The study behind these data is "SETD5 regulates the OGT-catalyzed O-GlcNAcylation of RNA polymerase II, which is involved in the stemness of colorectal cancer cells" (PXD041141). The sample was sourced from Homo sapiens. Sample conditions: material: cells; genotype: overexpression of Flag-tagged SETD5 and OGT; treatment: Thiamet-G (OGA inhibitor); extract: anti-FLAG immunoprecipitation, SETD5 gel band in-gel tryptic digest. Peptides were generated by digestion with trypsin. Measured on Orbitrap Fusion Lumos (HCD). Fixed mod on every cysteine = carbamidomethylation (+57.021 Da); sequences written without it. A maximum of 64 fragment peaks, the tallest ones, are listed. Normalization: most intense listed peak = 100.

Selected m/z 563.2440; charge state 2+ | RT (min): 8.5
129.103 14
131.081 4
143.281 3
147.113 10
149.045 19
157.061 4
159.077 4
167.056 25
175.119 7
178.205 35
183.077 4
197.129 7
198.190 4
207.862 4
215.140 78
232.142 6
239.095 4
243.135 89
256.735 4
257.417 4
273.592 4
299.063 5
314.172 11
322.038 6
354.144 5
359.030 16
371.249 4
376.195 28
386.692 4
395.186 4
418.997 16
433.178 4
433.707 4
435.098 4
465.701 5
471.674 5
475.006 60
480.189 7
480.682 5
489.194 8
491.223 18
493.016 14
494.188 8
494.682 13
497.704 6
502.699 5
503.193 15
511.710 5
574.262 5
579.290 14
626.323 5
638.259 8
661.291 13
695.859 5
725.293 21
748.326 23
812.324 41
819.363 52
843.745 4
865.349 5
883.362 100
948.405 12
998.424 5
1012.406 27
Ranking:
1. IEASSM[+15.9949]DGSGR | 0.99
PTMs: oxidation on M6 | Formula: C42H72N14O20S | Error: -3.0 ppm | Explained intensity: 59% | Source protein: Low-density lipoprotein receptor-related protein 4 (LRP4, O75096)
Peak assignments: 175.119 y1+, 232.142 y2+, 376.195 y4+, 491.223 y5+, 638.259 y6+, 725.293 y7+, 812.324 y8+, 883.362 y9+, 1012.406 y10+, 243.135 b2+, 314.172 b3+, 574.262 y6-CH4SO+, 661.291 y7-CH4SO+, 354.144 y7-H2O++, 748.326 y8-CH4SO+, 819.363 y9-CH4SO+, 865.349 y9-H2O+, 433.178 y9-H2O++, 948.405 y10-CH4SO+, 497.704 y10-H2O++, 215.140 a2+, 131.081 int(AS-CO), 159.077 int(AS)